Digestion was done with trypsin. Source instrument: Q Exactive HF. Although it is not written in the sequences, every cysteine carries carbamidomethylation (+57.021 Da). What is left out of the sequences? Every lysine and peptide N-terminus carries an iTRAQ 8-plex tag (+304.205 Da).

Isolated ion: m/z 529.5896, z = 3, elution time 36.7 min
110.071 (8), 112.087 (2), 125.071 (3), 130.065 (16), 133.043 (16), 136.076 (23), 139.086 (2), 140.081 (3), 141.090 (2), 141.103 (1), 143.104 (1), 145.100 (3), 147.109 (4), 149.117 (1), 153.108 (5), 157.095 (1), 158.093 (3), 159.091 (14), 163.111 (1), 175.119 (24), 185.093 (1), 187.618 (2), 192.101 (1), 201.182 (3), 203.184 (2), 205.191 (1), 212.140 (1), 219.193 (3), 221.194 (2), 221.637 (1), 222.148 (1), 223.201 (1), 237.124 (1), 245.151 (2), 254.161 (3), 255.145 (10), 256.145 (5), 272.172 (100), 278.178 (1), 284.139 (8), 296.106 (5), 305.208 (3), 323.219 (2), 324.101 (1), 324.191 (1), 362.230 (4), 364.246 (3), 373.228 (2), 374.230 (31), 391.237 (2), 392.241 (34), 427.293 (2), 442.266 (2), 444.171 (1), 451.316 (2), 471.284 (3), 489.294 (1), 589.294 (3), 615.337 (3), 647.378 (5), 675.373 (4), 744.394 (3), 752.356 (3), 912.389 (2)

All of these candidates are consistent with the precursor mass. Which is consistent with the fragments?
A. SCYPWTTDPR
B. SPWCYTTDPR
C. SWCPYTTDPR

B, i.e. SPWCYTTDPR. In terms of matched b and y ions, the counts are 4 for A, 8 for B and 5 for C.

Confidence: 99%
Matched peaks: {"imm R-NH3": 112.09, "imm C(cam)": 133.04, "imm Y": 136.08, "y1-NH3+": 158.09, "imm W": 159.09, "y1+": 175.12, "y2-H2O+": 254.16, "y2-NH3+": 255.15, "int(PW-CO)": 256.15, "y2+": 272.17, "int(PW)": 284.14, "int(CY-CO)": 296.11, "int(CY)": 324.10, "a1+": 364.25, "b1+": 392.24, "int(PWC)": 444.17, "b2-H2O+": 471.28, "b2+": 489.29, "y5+": 589.29, "a3+": 647.38, "b3+": 675.37, "y6+": 752.36, "y7+": 912.39}